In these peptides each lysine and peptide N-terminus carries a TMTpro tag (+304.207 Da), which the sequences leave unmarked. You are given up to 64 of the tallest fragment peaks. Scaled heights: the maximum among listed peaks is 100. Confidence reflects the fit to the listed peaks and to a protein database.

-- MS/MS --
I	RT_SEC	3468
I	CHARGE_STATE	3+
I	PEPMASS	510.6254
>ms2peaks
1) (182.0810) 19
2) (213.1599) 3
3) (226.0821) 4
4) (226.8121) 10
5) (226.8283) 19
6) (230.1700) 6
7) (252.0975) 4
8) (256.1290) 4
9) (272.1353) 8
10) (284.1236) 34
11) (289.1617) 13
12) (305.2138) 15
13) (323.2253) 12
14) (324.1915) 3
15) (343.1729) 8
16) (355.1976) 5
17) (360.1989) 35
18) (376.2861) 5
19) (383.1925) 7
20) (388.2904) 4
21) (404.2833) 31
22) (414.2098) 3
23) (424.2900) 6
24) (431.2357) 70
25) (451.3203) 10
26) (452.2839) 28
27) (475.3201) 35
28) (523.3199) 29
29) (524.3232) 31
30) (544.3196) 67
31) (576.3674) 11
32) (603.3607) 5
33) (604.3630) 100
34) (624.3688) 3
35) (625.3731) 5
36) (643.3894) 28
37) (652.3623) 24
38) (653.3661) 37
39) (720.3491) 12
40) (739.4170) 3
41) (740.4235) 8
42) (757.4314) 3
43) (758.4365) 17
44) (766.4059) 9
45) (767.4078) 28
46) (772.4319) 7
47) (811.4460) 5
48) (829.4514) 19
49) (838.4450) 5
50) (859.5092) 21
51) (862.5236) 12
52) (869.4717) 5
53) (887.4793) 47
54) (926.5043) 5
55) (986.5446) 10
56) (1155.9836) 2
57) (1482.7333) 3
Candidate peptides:
1) VAEPGEVLAAGGR: very strong
Theoretical neutral mass: 1528.8534 Da; Precursor error: +0.6 ppm; Explained intensity: 62%; Bonds covered: 10 of 12; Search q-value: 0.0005; Precursor neutral mass: 1528.854 Da; Stretches of unproven order: G11-R13
Annotated peaks:
int. VL	213.16
y3-NH3	272.14
int. EPG	284.12
y3	289.16
whole tag	305.21
y4-NH3	343.17
y4	360.20
a1	376.29
int. PGEV	383.19
b1	404.28
y5-NH3	414.21
y5	431.24
b2	475.32
y6	544.32
a3	576.37
b3	604.36
y7	643.39
b5-H2O	740.42
b5	758.44
y8	772.43
y9-H2O	811.45
y9	829.45
b6-H2O	869.47
b6	887.48
y10	926.50
b7	986.54

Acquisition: The peptides result from digestion with trypsin. MS instrument: Orbitrap Fusion Lumos.